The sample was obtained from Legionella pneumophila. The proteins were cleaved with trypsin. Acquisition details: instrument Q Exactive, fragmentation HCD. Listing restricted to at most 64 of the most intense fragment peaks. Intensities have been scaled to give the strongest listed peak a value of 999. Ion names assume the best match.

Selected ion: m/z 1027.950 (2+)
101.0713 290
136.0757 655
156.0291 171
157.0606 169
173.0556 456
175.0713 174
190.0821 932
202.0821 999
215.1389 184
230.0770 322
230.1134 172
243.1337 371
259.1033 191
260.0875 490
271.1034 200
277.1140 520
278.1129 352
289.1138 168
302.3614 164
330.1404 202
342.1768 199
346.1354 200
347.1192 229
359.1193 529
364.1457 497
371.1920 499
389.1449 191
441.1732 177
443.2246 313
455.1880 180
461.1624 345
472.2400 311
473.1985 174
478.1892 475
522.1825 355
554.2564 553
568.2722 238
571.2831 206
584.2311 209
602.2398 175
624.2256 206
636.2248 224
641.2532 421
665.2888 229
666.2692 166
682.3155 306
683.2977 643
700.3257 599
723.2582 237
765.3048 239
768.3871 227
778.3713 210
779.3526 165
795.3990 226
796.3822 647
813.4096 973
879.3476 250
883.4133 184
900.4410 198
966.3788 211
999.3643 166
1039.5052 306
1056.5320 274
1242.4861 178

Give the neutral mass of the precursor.
It is 2053.885 Da, since (m/z − 1.00728) × 2 gives that value.

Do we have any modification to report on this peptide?
The answer is no.

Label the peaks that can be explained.
202.08 int. NS; 813.41 b7+; 190.08 y2+; 136.08 Y immonium; 796.38 b7-NH3+; 683.30 b6-NH3+; 700.33 b6+; 359.12 int. NDE; 277.11 y3+; 371.19 b3+; 364.15 y4+; 260.09 y3-NH3+; 478.19 y5+; 173.06 y2-NH3+; 641.25 y6+; 243.13 b2+; 522.18 int. NDEY; 278.11 int. YN; 461.16 y5-NH3+; 230.08 int. ND; 443.22 int. TNNI; 472.24 b4+; 1039.51 b10-NH3+; 682.32 b6-H2O+; 101.07 Q immonium; 1056.53 b10+; 568.27 b5-H2O+; 347.12 y4-NH3+; 795.40 b7-H2O+; 624.23 y6-NH3+; 330.14 int. TNN; 271.10 int. NSS-H2O; 346.14 y4-H2O+; 342.18 int. NNI; 900.44 b8+; 259.10 y3-H2O+; 215.14 a2+; 883.41 b8-NH3+; 1242.49 y12+; 473.20 int. EQTN; 175.07 int. SS; 230.11 int. QT; 157.06 int. SS-H2O; 289.11 int. NSS; 999.36 y9+

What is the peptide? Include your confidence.
* LEQTNNISGVNDEYNSSNG, probability 99%